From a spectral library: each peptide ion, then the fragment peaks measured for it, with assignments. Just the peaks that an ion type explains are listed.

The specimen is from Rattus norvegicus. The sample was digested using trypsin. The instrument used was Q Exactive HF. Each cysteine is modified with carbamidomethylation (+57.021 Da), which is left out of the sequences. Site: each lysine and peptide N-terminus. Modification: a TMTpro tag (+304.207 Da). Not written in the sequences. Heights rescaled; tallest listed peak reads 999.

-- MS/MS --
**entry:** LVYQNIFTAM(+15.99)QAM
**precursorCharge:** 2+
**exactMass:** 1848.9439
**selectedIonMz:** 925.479
120.081	142 [imm. F]
136.076	68 [imm. Y]
150.058	90 [y1]
200.103	46 [int QA]
219.080	49 [int AM(+15.99)]
276.101	177 [int M(+15.99)Q]
305.214	67 [intact tag]
331.143	83 [y3-H2O]
347.138	138 [int AM(+15.99)Q]
390.304	51 [a1]
418.298	216 [b1]
448.185	43 [int TAM(+15.99)Q]
517.367	383 [b2]
680.430	300 [b3]
808.489	391 [b4]
894.537	66 [a5]
922.531	999 [b5]
1007.621	101 [a6]
1035.616	597 [b6]
1182.684	191 [b7]
1265.724	46 [b8-H2O]
1283.734	114 [b8]
1336.759	55 [b9-H2O]
Assignment confidence: 95%

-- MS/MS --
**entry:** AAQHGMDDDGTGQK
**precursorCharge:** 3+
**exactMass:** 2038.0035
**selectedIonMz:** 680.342
110.071	838 [imm. H]
305.214	155 [intact tag]
376.251	156 [b1]
447.288	275 [b2]
451.320	423 [y1]
547.352	133 [a3]
575.347	999 [b3]
579.379	136 [y2]
636.400	453 [y3]
684.411	199 [a4]
712.406	550 [b4]
737.448	145 [y4]
769.427	832 [b5]
794.469	349 [y5]
900.468	104 [b6]
909.496	145 [y6]
1015.494	290 [b7]
1024.523	129 [y7]
1130.521	248 [b8]
1139.550	136 [y8]
1245.549	398 [b9]
1302.569	188 [b10]
1327.613	147 [y10]
1385.607	131 [b11-H2O]
1464.669	92 [y11]
Assignment confidence: 99%

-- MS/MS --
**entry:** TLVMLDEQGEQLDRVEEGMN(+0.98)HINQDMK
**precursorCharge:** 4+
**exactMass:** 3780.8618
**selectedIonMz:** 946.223
110.071	690 [imm. H]
451.320	256 [y1]
519.346	84 [b2]
582.360	266 [y2]
618.415	210 [b3]
697.388	242 [y3]
749.455	183 [b4]
825.446	163 [y4]
862.539	100 [b5]
939.488	547 [y5]
977.565	164 [b6]
1052.573	103 [y6]
1106.609	72 [b7]
1189.631	96 [y7]
2005.974	76 [y14]
2161.114	131 [b16]
2290.156	130 [b17]
2347.181	98 [b18]
2478.220	120 [b19]
2575.223	73 [b20-H2O]
2593.244	999 [b20]
2702.309	366 [a21]
2712.289	79 [b21-H2O]
2730.303	549 [b21]
2843.387	115 [b22]
2957.429	238 [b23]
Assignment confidence: 95%